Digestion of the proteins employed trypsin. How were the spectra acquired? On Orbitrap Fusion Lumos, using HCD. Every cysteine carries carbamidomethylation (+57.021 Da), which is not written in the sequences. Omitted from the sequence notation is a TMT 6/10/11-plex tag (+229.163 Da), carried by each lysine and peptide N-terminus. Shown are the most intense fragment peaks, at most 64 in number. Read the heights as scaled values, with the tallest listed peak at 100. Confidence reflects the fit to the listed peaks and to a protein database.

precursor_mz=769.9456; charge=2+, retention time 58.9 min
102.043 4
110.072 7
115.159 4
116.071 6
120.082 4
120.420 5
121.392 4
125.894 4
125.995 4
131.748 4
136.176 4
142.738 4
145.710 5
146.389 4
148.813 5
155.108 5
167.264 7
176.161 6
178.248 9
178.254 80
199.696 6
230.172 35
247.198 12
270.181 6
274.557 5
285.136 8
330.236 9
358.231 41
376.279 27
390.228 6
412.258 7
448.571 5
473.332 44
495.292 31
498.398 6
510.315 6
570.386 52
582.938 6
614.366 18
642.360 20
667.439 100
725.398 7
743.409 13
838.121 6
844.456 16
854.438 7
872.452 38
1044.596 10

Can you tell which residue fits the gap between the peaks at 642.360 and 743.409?
gap=101.049; residue=threonine (T); residue mass=101.048

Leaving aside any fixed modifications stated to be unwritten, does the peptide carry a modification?
Negative.

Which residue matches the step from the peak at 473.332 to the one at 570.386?
The residue mass of proline (P) is 97.053, which matches the gap of 97.054.

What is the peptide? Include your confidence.
QHFTEPPPK
Assignment confidence: confident, 99%

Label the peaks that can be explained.
110.07: imm. H
120.08: imm. F
230.17: cleaved tag
285.14: int(HF)
330.24: a(1)
358.23: b(1)
376.28: y(1)
390.23: y(5)-NH3(2+)
473.33: y(2)
495.29: b(2)
570.39: y(3)
614.37: a(3)
642.36: b(3)
667.44: y(4)
725.40: b(4)-H2O
743.41: b(4)
844.46: a(5)
854.44: b(5)-H2O
872.45: b(5)
1044.60: y(7)

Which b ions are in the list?
b1, b2, b3, b4 and b5.